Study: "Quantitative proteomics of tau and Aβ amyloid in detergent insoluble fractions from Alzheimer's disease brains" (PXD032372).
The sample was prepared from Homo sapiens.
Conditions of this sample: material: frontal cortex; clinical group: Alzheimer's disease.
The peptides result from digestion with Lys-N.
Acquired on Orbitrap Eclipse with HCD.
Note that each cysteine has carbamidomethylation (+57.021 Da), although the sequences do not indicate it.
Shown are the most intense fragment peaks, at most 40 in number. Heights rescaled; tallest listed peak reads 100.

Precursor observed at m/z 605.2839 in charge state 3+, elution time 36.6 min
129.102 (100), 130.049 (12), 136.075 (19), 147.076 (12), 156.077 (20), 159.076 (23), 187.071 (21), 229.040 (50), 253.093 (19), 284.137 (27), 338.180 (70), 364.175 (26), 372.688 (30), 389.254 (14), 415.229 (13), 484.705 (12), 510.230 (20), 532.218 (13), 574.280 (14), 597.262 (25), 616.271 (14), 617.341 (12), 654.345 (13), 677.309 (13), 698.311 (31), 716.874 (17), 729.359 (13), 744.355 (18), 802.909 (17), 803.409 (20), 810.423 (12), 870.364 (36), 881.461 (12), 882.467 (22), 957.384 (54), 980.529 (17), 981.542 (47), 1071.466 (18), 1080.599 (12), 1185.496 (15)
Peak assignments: y2+ = 338.180 | y9+ = 957.384 | y8+ = 870.364 | y6+ = 698.311 | b6++ = 372.688 | b6-NH3++ = 364.175 | y5+ = 597.262 | y4+ = 510.230 | imm Y = 136.075 | b6+ = 744.355 | y11+ = 1185.496
Leading candidate: KSLYHDISGDTSGDYR 99%
Modifications: none
Precursor error: +1.1 ppm
Explained intensity: 36%
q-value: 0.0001
Protein: Annexin A11 (ANXA11, P50995)
Taxon: Homo sapiens